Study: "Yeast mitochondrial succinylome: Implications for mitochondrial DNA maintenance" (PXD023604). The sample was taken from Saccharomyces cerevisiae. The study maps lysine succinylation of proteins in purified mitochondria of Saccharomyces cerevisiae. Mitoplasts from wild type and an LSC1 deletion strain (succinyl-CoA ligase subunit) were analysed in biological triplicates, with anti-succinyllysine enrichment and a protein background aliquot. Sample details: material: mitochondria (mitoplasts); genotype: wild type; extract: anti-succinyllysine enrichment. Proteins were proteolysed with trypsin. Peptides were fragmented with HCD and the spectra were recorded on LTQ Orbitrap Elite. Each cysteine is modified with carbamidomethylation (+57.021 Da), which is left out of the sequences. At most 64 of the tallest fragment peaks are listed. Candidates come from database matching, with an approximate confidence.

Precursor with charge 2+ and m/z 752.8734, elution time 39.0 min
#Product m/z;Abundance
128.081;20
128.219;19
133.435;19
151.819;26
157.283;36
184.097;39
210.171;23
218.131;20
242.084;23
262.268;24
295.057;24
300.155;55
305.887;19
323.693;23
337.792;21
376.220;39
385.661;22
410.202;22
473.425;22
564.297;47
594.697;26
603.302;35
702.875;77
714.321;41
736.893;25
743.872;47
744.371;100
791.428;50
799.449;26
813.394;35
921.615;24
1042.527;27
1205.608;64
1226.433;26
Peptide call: AK(succ)YNHVQTSTQK
Probability correct: 0.99
Mods: succinylation on K2 | Mass error: +0.3 ppm | Cleavages seen: 6 of 11 | Neutral mass: 1503.732 Da
Explained peaks:
| m/z | ion |
|---|---|
| 744.371 | precursor-NH3++ |
| 1205.608 | y10+ |
| 300.155 | b2+ |
| 791.428 | y7+ |
| 564.297 | y5+ |
| 743.872 | precursor-H2O++ |
| 714.321 | b5+ |
| 376.220 | y3+ |
| 603.302 | y10++ |
| 813.394 | b6+ |
| 1042.527 | y9+ |